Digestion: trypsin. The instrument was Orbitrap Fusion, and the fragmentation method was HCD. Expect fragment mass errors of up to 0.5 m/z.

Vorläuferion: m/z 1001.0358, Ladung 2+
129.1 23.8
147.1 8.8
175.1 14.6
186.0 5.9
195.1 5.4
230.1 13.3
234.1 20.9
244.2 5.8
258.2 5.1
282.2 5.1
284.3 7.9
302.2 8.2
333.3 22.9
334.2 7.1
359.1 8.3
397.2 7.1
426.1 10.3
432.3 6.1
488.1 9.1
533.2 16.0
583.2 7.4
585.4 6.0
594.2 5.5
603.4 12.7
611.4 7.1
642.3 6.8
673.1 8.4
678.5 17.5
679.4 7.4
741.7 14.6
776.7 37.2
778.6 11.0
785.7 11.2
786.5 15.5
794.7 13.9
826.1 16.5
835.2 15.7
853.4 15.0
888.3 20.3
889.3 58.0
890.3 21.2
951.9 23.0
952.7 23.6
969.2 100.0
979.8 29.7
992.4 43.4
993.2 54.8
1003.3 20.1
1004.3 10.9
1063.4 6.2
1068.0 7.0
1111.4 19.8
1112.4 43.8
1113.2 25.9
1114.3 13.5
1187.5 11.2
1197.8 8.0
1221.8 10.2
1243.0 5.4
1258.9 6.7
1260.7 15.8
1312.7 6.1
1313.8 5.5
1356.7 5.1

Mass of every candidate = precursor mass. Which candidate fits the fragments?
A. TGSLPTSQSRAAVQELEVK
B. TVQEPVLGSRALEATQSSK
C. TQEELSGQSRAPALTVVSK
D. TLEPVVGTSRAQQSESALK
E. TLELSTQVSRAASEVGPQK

Choice C (TQEELSGQSRAPALTVVSK). Looking at matched b and y ions, we get 4 for A, 4 for B, 14 for C, 3 for D and 6 for E.

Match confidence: 99%
What each peak is:
y1-H2O+	129.1
y1+	147.1
b2+	230.1
y2+	234.1
y3+	333.3
b3+	359.1
y4+	432.3
b4+	488.1
y5+	533.2
b5-H2O+	583.2
b13++	678.5
b15++	785.7
b16++	835.2
prec-H2O++	992.4
b11+	1187.5